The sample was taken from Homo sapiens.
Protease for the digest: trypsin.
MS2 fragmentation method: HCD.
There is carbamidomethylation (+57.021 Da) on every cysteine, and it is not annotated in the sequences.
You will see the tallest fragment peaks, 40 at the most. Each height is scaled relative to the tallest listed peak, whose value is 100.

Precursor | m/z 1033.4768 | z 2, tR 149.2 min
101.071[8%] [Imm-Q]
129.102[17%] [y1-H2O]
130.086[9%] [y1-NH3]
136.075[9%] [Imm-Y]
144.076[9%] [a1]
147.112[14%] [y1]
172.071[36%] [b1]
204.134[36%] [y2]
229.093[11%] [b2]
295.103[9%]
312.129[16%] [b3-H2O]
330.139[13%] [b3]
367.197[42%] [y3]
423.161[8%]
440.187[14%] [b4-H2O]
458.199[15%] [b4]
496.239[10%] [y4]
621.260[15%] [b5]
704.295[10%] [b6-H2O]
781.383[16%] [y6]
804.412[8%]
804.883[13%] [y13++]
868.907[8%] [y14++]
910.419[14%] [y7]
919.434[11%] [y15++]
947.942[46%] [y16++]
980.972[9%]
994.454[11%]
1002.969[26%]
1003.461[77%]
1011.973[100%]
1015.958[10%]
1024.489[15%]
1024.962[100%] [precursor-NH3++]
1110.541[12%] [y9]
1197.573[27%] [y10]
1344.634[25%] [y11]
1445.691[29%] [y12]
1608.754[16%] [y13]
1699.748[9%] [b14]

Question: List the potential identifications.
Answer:
1. [+43.0058]-QGTQYTFSSIEREEYGK 0.99

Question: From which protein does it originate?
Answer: FACT complex subunit SSRP1 (SSRP1, Q08945), residues 397 to 413.

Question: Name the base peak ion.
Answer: That's precursor-NH3++ at m/z 1024.962, in other words the whole peptide after loss of ammonia.

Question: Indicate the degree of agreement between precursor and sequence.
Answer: Against the calculated m/z of 1033.4767, the error is +0.1 ppm.

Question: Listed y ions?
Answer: y1, y2, y3, y4, y6, y7, y9, y10, y11, y12, y13, y14, y15 and y16.